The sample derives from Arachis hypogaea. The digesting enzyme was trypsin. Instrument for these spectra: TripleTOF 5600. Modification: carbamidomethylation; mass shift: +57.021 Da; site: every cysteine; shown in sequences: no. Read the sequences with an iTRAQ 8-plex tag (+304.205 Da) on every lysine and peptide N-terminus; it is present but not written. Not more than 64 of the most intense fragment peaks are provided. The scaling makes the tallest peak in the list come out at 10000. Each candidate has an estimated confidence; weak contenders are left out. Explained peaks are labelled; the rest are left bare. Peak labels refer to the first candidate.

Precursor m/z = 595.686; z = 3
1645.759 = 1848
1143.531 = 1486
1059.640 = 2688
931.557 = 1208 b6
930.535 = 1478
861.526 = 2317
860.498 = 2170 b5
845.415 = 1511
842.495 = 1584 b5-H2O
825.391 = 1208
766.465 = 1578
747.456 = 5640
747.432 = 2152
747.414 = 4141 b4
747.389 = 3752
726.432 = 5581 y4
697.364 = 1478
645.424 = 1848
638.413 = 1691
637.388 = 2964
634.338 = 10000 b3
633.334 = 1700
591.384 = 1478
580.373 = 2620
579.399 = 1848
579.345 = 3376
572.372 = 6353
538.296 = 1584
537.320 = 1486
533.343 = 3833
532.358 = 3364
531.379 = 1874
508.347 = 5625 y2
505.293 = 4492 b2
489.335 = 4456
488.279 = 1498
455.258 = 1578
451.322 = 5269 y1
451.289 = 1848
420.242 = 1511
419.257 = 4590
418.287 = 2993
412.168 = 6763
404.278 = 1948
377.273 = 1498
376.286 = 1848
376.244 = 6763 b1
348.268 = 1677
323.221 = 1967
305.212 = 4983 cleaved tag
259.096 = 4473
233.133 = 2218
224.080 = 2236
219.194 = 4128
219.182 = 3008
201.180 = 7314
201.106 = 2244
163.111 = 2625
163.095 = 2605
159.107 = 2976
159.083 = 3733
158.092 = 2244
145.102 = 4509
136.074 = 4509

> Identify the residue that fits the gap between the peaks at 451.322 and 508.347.
A residue mass of 57.021, that of glycine (G), matches the observed gap of 57.025.

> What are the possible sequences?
{"AEELLAQFAGK": 0.99}

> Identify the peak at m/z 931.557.
The peak at m/z 931.557 is assigned to b6, which represents the first 6 residues (AEELLA), charge 1+.

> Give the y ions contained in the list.
y1, y2 and y4.

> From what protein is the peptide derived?
Signal recognition particle subunit SRP72 (Ahy_B03g061843, A0A444ZS70), residues 370 to 380; the same sequence is also encoded elsewhere (other genes: 2).

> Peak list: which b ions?
b1, b2, b3, b4, b5 and b6.